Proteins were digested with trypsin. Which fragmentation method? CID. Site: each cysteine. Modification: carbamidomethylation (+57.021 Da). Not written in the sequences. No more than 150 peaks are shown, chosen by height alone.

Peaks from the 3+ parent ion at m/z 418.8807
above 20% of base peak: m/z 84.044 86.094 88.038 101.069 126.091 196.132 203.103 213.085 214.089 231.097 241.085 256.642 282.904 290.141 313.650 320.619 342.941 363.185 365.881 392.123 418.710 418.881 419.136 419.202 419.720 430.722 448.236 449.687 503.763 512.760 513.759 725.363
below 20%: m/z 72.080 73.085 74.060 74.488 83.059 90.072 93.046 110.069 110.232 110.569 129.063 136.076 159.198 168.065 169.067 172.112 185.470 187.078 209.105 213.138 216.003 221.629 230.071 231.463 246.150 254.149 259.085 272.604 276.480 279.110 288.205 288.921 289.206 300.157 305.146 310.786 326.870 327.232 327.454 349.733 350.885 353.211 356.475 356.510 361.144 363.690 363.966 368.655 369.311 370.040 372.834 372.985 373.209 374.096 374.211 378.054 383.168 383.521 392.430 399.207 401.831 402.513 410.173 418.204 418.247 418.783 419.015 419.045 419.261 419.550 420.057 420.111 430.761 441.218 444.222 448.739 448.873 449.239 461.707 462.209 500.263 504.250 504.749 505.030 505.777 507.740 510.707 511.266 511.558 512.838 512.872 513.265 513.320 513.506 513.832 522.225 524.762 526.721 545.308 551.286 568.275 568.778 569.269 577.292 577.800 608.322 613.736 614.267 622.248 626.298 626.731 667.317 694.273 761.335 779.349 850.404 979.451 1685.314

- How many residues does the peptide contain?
  The peptide has 12 residues.

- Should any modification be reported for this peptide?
  No, nothing to report.

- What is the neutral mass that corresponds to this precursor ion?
  Taking the proton mass 1.00728 off the m/z and then multiplying by 3 gives 1253.620 Da.

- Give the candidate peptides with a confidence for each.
  TEEGLVDHGAAR
Confidence in the match: 0.90

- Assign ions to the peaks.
  72.080: imm. V, 74.060: a_1, 84.044: imm. E-H2O, 86.094: imm. L/I, 88.038: imm. D, 110.069: imm. H, 203.103: a_2, 213.085: b_2-H2O, 231.097: b_2, 246.150: y_2, 305.146: y_6-NH3^2+, 313.650: y_6^2+, 363.185: y_7^2+, 363.690: y_7^2+ iso1, 374.211: y_4, 448.236: y_9^2+, 448.739: y_9^2+ iso1, 449.239: y_9^2+ iso2, 503.763: y_10-H2O^2+, 504.250: y_10-NH3^2+, 504.749: y_10-NH3^2+ iso1, 511.266: y_5, 512.760: y_10^2+, 513.265: y_10^2+ iso1, 568.275: y_11-H2O^2+, 568.778: y_11-H2O^2+ iso1, 577.292: y_11^2+, 626.298: y_6, 725.363: y_7

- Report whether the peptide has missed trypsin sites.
  No site was missed.

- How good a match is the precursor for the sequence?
  Theory gives m/z 418.8740; the error is then +16.1 ppm.

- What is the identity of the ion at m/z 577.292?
  What appears at m/z 577.292 is y_11^2+, namely the last 11 residues (EEGLVDHGAAR), charge 2+.

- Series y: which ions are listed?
  y2, y4, y5, y6, y7, y9, y10 and y11.